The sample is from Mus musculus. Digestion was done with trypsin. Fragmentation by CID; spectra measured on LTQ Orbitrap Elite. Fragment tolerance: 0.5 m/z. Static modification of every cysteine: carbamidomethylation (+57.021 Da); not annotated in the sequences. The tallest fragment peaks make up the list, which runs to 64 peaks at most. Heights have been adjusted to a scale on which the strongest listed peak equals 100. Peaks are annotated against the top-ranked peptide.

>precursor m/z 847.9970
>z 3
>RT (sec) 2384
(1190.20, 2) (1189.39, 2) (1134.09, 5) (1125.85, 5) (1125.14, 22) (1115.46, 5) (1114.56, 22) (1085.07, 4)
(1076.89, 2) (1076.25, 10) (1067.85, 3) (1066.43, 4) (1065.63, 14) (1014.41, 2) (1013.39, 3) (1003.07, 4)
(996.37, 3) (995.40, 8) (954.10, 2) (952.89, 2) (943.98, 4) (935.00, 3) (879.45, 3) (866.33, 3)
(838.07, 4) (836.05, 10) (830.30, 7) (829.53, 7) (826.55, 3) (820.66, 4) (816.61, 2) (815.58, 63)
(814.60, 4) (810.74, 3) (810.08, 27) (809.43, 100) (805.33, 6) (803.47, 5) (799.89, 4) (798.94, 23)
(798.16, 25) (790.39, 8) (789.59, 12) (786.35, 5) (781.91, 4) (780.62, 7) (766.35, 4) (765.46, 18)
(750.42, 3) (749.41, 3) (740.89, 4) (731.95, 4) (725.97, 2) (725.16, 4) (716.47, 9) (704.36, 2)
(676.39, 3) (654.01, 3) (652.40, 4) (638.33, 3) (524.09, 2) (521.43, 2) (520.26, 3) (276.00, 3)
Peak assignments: 520.26 -> y4+, 638.33 -> b6-H2O+, 652.40 -> y10++, 704.36 -> y6-H3PO4+, 716.47 -> y12-H3PO4++ or y11++, 765.46 -> y12++, 815.58 -> precursor-H3PO4+++, 879.45 -> y14++, 943.98 -> y15++, 995.40 -> b9-H2O+, 1013.39 -> b9+, 1014.41 -> b9+ isotope, 1065.63 -> y18-H3PO4++ or y17++, 1076.25 -> b18++, 1085.07 -> b19-H3PO4++, 1114.56 -> y18++, 1125.14 -> b19-H2O++, 1134.09 -> b19++
Peptide: EGKPEDEVEPEDEEKS(ph)DEDEK [near certain]
Calculated monoisotopic mass: 2540.9803 Da
Mass error: -4.4 ppm
Share of listed intensity explained: 36%
Backbone bonds with an ion: 8 of 20
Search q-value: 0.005
Species: Mus musculus
Measured neutral mass: 2540.969 Da
Residues the ladder does not order: E1-K3, P4-D6, V8-E9, P10-E11, D12-D17, E20-K21